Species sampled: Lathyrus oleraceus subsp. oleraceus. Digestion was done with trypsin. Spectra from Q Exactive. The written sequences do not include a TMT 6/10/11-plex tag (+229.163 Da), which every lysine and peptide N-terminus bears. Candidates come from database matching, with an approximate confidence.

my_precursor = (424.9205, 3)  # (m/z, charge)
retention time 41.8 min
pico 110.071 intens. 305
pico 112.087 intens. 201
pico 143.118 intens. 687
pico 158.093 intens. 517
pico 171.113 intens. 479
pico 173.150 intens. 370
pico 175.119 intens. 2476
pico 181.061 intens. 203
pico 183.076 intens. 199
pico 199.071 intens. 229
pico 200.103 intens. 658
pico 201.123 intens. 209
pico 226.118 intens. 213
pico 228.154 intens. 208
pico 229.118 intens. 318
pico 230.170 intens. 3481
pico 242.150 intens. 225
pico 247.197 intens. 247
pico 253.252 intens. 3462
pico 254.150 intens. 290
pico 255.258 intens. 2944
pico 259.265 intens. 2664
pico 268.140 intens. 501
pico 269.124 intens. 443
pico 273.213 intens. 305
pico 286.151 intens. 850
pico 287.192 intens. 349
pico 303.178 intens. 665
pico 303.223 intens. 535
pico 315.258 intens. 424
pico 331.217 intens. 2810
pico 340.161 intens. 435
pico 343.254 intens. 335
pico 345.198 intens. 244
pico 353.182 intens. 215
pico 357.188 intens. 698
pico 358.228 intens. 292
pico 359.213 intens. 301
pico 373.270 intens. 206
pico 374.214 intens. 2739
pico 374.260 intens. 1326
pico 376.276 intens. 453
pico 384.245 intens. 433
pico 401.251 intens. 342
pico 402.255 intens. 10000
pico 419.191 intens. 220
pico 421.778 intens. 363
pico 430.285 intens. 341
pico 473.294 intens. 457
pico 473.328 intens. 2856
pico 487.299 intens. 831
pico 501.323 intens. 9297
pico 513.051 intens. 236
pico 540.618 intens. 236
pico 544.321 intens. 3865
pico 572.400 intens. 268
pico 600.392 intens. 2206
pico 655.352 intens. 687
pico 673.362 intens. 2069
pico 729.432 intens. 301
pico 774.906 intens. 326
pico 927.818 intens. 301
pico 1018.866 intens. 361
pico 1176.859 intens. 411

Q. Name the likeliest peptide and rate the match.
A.
- TAVVEGLAQR, 99%

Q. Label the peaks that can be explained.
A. 402.255 (b2), 501.323 (b3), 544.321 (y5), 230.170 (cleaved tag), 473.328 (a3), 331.217 (b1), 374.214 (y3), 175.119 (y1), 600.392 (b4), 673.362 (y6), 374.260 (a2), 286.151 (y2-NH3), 487.299 (y4), 357.188 (y3-NH3), 143.118 (int. AV-CO), 655.352 (y6-H2O), 303.178 (y2), 200.103 (int. AQ), 303.223 (a1), 158.093 (y1-NH3), 171.113 (int. AV), 384.245 (b2-H2O), 229.118 (int. VE), 729.432 (b5), 572.400 (a4), 242.150 (int. GLA), 201.123 (int. VE-CO), 112.087 (imm. R-NH3)